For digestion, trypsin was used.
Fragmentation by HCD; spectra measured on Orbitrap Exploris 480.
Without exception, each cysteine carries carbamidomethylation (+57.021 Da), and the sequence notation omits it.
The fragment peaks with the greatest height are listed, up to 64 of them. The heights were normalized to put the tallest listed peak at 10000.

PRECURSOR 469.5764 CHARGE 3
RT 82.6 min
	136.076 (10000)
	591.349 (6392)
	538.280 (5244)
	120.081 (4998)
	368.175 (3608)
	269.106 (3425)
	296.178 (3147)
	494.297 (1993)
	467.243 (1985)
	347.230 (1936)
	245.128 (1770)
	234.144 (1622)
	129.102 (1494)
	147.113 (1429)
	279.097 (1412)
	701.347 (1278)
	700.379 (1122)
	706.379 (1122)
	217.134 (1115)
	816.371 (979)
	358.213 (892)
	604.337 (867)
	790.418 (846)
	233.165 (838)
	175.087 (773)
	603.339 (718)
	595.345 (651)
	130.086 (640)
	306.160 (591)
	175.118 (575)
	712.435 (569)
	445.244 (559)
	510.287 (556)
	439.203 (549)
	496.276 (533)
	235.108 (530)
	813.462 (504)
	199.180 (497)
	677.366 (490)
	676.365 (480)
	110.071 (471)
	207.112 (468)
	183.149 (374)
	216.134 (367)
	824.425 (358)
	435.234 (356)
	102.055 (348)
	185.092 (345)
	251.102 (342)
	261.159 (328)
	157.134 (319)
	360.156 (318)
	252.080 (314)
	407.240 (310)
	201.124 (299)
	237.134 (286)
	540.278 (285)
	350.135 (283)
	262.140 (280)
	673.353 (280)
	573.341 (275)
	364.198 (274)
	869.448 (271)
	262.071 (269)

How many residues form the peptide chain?
Its length is 12 residues.

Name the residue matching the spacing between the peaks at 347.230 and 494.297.
Here the gap is 147.067, a match for phenylalanine (F) with its residue mass of 147.068.

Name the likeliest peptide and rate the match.
1. MHVVAYDPFLSK (0.99)

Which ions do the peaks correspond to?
{"y1": 147.113, "y2": 234.144, "y3": 347.230, "y4": 494.297, "y5": 591.349, "y5^2+": 296.178, "y6": 706.379, "y7": 869.448, "b2": 269.106, "b3": 368.175, "b4": 467.243, "b5": 538.280, "b6": 701.347, "b7": 816.371, "y1-H2O": 129.102, "y1-NH3": 130.086, "y2-H2O": 216.134, "y5-H2O": 573.341, "a5": 510.287, "a6": 673.353, "int(LS)": 201.124, "int(AY-CO)": 207.112, "int(PF-CO)": 217.134, "int(AY)": 235.108, "int(HV)": 237.134, "int(PF)": 245.128, "int(YD-CO)": 251.102, "int(YD)": 279.097, "int(AYD)": 350.135, "int(PFL)": 358.213, "int(DPF)": 360.156, "int(HVVA)": 407.240, "int(PFLS)": 445.244, "immonium H": 110.071, "immonium F": 120.081, "immonium Y": 136.076}
Apparently also in the isolation window: FLRPGEIVSYVK (3+), giving b2 261.159, y4 496.276, y5 595.345, b6 700.379, b7 813.462